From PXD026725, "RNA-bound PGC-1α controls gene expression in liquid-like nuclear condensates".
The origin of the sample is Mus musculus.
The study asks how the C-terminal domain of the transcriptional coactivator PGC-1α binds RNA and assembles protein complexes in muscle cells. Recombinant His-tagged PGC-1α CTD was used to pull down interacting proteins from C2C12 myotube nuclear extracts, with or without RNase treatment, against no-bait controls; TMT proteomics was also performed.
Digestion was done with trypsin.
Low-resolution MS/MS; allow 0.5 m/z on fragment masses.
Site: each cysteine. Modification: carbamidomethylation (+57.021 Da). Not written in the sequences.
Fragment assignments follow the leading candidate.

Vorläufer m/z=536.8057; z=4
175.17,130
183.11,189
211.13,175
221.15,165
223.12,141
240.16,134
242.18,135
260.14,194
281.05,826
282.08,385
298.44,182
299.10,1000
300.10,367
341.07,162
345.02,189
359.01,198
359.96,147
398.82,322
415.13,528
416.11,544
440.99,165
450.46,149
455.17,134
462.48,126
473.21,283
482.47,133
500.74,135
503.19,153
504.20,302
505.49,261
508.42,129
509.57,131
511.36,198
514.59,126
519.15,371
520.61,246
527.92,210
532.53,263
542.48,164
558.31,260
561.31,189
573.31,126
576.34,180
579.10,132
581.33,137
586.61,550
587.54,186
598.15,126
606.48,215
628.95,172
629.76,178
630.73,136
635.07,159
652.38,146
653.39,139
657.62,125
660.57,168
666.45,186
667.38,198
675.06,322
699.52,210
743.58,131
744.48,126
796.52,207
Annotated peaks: 260.14 (y2), 473.21 (y5), 586.61 (y6), 699.52 (y7), 796.52 (y8), 635.07 (y12(2+)), 482.47 (b8(2+)), 606.48 (b10(2+)), 675.06 (b11(2+)), 240.16 (b2-H2O), 242.18 (y2-H2O or b4(2+)), 532.53 (precursor-H2O(4+)), 587.54 (y6+i)
Putative peptide: KEKPQQHSFTHPLLAAALK (0.99)
Mods: none
Theoretical neutral mass: 2143.1902 Da
Matched intensity: 21%
Backbone bonds with an ion: 8 of 18
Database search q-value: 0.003